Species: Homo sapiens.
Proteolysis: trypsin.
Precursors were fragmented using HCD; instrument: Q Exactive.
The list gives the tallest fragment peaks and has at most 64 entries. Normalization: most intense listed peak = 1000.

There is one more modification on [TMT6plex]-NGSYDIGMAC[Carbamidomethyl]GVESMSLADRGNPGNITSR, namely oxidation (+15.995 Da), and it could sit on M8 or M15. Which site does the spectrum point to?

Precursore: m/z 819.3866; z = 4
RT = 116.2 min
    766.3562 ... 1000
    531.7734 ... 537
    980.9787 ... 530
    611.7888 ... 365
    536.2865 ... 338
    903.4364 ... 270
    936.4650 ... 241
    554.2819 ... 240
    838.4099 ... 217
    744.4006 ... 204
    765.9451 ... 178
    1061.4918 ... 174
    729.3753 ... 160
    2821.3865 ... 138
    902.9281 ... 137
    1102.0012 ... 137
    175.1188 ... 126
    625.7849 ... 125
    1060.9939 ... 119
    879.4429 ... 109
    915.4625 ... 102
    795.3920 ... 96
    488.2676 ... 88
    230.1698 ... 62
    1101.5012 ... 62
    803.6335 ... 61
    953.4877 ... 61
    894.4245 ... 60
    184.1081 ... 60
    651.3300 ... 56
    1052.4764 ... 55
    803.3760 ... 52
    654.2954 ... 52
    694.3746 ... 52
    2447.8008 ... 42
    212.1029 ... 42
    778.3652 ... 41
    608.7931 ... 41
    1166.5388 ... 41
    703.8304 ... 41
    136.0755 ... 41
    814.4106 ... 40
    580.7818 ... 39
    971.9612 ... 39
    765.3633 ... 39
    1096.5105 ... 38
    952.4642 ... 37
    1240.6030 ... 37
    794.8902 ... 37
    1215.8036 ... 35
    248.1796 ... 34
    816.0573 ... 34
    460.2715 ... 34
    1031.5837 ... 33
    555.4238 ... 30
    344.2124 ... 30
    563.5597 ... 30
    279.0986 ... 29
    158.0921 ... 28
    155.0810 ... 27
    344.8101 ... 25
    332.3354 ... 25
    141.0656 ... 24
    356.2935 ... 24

The site is M8: [TMT6plex]-NGSYDIGM[Oxidation]AC[Carbamidomethyl]GVESMSLADRGNPGNITSR. Agreement with y16^2+ at 838.4099, y17^2+ at 902.9281 and y19^2+ at 980.9787 is found for M8 but not for M15.

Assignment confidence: 0.99
Annotated peaks:
immonium Y: 136.0755
internal-PG: 155.0810
y1-NH3: 158.0921
y1: 175.1188
internal-NP-CO: 184.1081
internal-NP: 212.1029
intact tag: 230.1698
internal-YD: 279.0986
b1: 344.2124
a3: 460.2715
b3: 488.2676
y10^2+: 536.2865
b4: 651.3300
y14^2+: 729.3753
y7: 744.4006
b5: 766.3562
y15^2+: 794.8902
y16^2+: 838.4099
b6: 879.4429
y17-NH3^2+: 894.4245
y17^2+: 902.9281
y17^2+ isotope: 903.4364
y9: 915.4625
b7: 936.4650
y18^2+: 952.4642
y19^2+: 980.9787
y20-NH3^2+: 1052.4764
y20^2+: 1060.9939
y20^2+ isotope: 1061.4918
y21^2+: 1096.5105
y12-NH3: 1240.6030